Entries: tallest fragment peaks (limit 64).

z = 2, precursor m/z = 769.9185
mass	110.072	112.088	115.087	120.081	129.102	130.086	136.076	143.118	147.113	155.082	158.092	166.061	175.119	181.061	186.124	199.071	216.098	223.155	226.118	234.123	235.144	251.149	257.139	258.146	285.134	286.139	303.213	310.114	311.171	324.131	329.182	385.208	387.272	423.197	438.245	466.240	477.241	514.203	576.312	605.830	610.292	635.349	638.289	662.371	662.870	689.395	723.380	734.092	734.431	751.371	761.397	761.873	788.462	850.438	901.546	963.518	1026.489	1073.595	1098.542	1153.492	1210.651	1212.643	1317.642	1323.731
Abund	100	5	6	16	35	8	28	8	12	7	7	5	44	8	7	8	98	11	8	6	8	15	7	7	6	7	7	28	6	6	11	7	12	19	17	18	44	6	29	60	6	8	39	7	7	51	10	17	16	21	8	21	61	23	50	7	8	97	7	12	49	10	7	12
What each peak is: 110.07: imm H, 216.10: b2, 1073.60: y10, 788.46: y8, 605.83: y11^2, 689.40: y7, 901.55: y9, 1210.65: y11, 477.24: y5, 175.12: y1, 638.29: b5, 576.31: y6, 310.11: internal HD[Carbamidomethyl], 850.44: b7, 751.37: b6, 423.20: internal IHD[Carbamidomethyl], 466.24: b4, 438.25: a4, 251.15: internal IH, 1323.73: y12, 223.16: internal IH-CO, 329.18: b3, 723.38: a6, 199.07: b2-NH3, 761.40: prec-NH3^2, 963.52: b8, 662.87: y12^2 13C, 258.15: internal D[Carbamidomethyl]I-CO, 158.09: y1-NH3, 286.14: internal D[Carbamidomethyl]I, 662.37: y12^2, 385.21: internal D[Carbamidomethyl]IV, 610.29: a5, 311.17: b3-H2O, 112.09: imm R-NH3
Putative peptide: SQIHD[Carbamidomethyl]IVLVGGSTR (good, 90%)
Modified residues: carbamidomethylation on D5; Molecular formula: C65H111N21O22; Monoisotopic mass: 1537.8213 Da; Mass error: +0.8 ppm; Explained intensity: 76%; Cleavages seen: 9 of 13; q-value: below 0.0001; Species: Homo sapiens; Order not fixed by the main ion series: S1-Q2, G10-T13

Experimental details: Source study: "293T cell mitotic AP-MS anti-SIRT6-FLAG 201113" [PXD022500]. The origin of the sample is Homo sapiens. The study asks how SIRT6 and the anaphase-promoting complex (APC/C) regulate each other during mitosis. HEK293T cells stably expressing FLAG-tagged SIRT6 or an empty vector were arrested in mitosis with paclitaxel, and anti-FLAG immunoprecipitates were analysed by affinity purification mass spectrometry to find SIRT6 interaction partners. Conditions of this sample: strain: HEK293T; material: cells; treatment: paclitaxel (mitotic arrest); time: mitosis; medium: DMEM with 10% fetal bovine serum; extract: anti-FLAG immunoprecipitation, in-gel digest. The sample was digested using trypsin. Mass spectrometer Q Exactive HF, fragmentation HCD.